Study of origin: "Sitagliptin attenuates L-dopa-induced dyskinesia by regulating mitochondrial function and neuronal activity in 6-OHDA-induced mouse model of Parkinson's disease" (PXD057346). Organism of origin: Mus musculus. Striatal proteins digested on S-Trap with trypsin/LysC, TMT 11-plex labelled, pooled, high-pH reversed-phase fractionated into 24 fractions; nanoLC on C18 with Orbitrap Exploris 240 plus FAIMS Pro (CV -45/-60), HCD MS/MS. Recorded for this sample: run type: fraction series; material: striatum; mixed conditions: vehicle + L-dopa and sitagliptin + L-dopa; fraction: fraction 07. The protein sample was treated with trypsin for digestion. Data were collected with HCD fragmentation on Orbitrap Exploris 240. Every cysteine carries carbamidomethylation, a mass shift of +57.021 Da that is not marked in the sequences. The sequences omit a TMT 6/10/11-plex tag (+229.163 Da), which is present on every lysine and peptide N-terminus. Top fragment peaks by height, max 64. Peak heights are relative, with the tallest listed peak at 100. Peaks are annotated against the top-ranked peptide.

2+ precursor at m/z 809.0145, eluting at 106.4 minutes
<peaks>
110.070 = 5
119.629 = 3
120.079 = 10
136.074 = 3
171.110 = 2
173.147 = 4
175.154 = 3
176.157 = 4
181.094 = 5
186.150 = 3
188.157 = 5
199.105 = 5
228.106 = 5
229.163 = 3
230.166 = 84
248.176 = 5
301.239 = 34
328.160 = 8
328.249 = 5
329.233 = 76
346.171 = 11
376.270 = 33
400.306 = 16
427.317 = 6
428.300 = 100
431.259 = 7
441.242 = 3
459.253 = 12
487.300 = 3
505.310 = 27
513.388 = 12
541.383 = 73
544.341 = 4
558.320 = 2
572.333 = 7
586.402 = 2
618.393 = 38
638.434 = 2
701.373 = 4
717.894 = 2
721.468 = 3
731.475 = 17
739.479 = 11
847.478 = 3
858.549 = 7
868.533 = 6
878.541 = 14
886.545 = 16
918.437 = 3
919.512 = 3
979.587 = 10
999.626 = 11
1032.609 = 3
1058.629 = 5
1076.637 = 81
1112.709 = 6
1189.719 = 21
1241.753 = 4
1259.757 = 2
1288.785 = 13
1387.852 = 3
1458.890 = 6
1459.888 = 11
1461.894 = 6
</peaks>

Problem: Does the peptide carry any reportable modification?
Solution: No, none to report.

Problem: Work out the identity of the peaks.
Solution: y1 (376.270), y2 (505.310), y3 (618.393), y4 (731.475), y5 (878.541), y6 (979.587), y7 (1076.637), y8 (1189.719), y9 (1288.785), b1 (329.233), b2 (428.300), b3 (541.383), b4 (638.434), b5 (739.479), b6 (886.545), b7 (999.626), b8 (1112.709), b9 (1241.753), y2-18 (487.300), y5-17(2+) (431.259), y7-18 (1058.629), b5-18 (721.468), b6-18 (868.533), a1 (301.239), a2 (400.306), a3 (513.388), a6 (858.549), internal PT-28 (171.110), internal PT-18 (181.094), internal PT (199.105), internal PTF-18 (328.160), internal PTF (346.171), internal LPTF (459.253), internal PTFIL (572.333), internal PTFILE (701.373), imm(F) (120.079), whole tag (230.166)

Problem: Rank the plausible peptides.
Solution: {"VVLPTFILEK": 0.99}

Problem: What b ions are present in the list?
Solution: b1, b2, b3, b4, b5, b6, b7, b8 and b9.

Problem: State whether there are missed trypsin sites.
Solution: None.

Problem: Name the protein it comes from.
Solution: Oxysterol-binding protein-related protein 11 (Osbpl11, Q8CI95), residues 391 to 400; number of other genes with the same peptide: 1.

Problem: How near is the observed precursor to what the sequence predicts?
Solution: theoretical_mz=809.0232; error=-10.8 ppm.